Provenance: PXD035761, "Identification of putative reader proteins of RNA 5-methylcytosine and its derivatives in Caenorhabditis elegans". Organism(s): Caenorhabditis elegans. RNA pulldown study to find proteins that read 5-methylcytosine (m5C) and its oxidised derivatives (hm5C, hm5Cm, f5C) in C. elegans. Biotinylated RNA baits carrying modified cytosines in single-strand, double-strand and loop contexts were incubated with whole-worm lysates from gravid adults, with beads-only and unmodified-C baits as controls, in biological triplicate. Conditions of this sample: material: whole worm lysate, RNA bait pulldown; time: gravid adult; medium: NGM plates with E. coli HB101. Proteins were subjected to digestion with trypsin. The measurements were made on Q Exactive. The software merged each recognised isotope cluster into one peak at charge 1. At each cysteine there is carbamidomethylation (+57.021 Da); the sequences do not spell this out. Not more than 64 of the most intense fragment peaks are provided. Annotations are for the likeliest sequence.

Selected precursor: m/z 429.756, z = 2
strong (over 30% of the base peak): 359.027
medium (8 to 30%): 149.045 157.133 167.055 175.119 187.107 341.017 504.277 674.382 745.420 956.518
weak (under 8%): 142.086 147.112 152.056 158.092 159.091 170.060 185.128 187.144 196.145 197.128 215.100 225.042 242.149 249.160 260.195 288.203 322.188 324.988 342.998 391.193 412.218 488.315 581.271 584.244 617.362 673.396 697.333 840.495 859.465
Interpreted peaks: y1 +R at 175.119; y3 +TD at 391.193; y4 +L at 504.277; y5 +L at 617.362; y6 +G at 674.382; y7 +A at 745.420; b2 +IA at 185.128; b3 +G at 242.149; y1-NH3 at 158.092; a2 at 157.133
Peptide candidates:
1. IAGLLTDR - firm, 99%
PTMs: none
Calculated mass: 857.4971 Da
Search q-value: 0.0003
Taxon: Caenorhabditis elegans
Measured neutral mass: 857.497 Da